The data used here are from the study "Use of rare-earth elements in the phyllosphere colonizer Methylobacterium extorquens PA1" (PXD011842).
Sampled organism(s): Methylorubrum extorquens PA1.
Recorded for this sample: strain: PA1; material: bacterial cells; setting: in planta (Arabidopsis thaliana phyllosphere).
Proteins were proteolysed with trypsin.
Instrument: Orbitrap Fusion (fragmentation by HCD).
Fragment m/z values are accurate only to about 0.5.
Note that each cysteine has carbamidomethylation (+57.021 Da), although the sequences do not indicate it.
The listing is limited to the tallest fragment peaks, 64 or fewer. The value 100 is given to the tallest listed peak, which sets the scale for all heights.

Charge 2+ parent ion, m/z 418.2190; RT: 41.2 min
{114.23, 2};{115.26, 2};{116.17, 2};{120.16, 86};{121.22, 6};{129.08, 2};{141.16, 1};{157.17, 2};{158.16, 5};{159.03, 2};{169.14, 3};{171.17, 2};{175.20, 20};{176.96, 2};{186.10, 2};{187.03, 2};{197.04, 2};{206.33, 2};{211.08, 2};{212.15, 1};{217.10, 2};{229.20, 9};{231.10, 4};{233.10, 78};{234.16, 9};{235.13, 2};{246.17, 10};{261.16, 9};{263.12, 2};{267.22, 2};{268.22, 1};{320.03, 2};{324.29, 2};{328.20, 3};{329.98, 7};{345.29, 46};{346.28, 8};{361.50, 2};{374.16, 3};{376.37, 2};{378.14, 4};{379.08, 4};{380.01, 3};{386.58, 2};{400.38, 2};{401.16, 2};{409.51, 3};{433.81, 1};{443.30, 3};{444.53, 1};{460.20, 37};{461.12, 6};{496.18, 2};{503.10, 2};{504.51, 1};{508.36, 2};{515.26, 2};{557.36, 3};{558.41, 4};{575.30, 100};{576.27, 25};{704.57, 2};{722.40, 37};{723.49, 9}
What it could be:
1. LFDDVAR (near certain, 99%)
Mods: none | Formula: C37H58N10O12 | Calculated mass: 834.4236 Da | Mass error: -0.1 ppm | Bond coverage: 6 of 6 | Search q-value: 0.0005 | Taxon: Methylorubrum extorquens | Order taken from the database: none
Explained peaks: 120.16 is imm. F | 158.16 is y1-NH3 | 175.20 is y1 | 229.20 is y2-NH3 | 233.10 is a2 | 246.17 is y2 | 261.16 is b2 | 328.20 is y3-NH3 | 345.29 is y3 | 443.30 is y4-NH3 | 460.20 is y4 | 461.12 is y4 M+1 | 557.36 is y5-H2O | 575.30 is y5 | 576.27 is y5 M+1 | 722.40 is y6 | 723.49 is y6 M+1